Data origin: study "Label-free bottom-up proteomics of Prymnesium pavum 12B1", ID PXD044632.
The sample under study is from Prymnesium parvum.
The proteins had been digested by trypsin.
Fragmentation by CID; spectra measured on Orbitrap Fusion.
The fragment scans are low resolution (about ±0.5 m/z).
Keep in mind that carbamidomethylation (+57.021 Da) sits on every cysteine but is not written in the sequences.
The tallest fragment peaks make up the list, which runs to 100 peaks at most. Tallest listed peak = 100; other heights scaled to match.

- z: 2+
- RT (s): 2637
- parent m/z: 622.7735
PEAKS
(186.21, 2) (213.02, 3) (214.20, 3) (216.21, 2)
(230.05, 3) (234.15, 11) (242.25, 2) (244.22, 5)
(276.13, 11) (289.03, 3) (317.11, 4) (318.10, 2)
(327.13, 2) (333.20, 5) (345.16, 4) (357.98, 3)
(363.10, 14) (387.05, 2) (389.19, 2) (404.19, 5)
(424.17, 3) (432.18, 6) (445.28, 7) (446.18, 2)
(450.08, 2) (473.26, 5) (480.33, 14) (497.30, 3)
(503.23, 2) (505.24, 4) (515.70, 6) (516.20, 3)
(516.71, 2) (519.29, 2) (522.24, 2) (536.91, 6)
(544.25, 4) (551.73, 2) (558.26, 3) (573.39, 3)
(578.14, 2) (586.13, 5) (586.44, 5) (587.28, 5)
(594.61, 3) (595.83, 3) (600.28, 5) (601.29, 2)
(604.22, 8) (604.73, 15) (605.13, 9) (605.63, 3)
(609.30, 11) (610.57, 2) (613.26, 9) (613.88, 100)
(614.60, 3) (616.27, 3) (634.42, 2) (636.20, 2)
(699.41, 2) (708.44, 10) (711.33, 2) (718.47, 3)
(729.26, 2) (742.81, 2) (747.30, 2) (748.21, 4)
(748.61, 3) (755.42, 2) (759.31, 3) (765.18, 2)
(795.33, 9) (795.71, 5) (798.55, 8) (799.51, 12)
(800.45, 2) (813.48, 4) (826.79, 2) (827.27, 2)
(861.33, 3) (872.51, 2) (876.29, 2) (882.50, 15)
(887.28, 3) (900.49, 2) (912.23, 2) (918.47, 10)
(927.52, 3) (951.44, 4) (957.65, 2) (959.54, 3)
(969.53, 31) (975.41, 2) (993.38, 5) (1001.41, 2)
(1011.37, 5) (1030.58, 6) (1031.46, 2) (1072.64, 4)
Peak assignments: 234.15 y2 +SK, 333.20 y3 +V, 480.33 y4 +F, 609.30 y5 +E, 708.44 y6 +V, 795.33 y7 +S, 882.50 y8 +S, 969.53 y9 +S, 276.13 b2 +CD, 363.10 b3 +S, 450.08 b4 +S, 636.20 b6 +SV, 1011.37 b9 +EFV, 345.16 b3-H2O, 432.18 b4-H2O, 747.30 b7-H2O, 993.38 b9-H2O, 613.88 parent-H2O(2+)
Match: CDSSSVEFVSK
Confidence: 0.99
Error: -5.3 ppm; Intensity explained: 46%; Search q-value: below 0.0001; Protein match: glutamine--tRNA ligase (AB1Y20_008785, A0AB34ITD5); Location: 55-65; Neutral mass: 1243.532 Da